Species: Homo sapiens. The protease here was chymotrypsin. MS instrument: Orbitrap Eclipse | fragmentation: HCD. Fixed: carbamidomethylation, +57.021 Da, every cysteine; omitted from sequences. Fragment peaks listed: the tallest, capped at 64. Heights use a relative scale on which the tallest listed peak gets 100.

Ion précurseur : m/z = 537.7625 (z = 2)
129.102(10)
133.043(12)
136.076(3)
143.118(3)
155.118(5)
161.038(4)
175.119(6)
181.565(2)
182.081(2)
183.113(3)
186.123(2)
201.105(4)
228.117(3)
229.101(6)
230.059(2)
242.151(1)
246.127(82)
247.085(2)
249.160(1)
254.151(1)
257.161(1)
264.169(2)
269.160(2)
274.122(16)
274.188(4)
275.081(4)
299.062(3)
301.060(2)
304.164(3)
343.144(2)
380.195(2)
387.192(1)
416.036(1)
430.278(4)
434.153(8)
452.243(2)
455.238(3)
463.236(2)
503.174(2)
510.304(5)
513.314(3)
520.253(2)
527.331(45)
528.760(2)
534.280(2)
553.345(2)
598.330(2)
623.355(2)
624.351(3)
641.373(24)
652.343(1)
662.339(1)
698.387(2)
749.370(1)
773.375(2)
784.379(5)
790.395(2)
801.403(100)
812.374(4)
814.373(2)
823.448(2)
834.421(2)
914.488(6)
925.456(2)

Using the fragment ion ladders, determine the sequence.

The precursor sits at m/z 537.7625 with charge 2+, so the neutral mass is 1073.510 Da.

Series: y; read from: C-terminus; start: water plus a proton (19.018):
y1 175.119: +156.101 = R
y2 274.188: +99.069 = V
y? 430.278: +156.090 = a gap, perhaps R, or G + V
y? 527.331: +97.053 = P
y? 641.373: +114.042 = N
y? 801.403: +160.030 = C(+57.02)
y? 914.488: +113.085 = L/I
Whole peptide (MH+) minus the last y ion: 160.03 = C(+57.02)

b-ion series, N-terminus onward, starting at 1.007 (a proton):
b2 274.122: +273.115 = a gap, perhaps C(+57.02) + L/I, or S + W
b3 434.153: +160.031 = C(+57.02)

Putting the steps together: CLCNP[gap 156.090]VR. This is not a full sequence. Read L as L or I.

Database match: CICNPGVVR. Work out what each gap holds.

- GV: calculated 156.090, observed 156.090
The whole peptide comes to 1073.511 Da, against 1073.510 measured.

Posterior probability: 99%
What each peak is: a1+ at 133.043, y1+ at 175.119, a2+ at 246.127, int(CN-CO) at 247.085, int(PGV) at 254.151, y2-NH3+ at 257.161, y5++ at 264.169, b2+ at 274.122, y2+ at 274.188, int(CN) at 275.081, y4+ at 430.278, b3+ at 434.153, y5-NH3+ at 510.304, y5+ at 527.331, prec-H2O++ at 528.760, y6-NH3+ at 624.351, y6+ at 641.373, y7-NH3+ at 784.379, y7+ at 801.403, y8+ at 914.488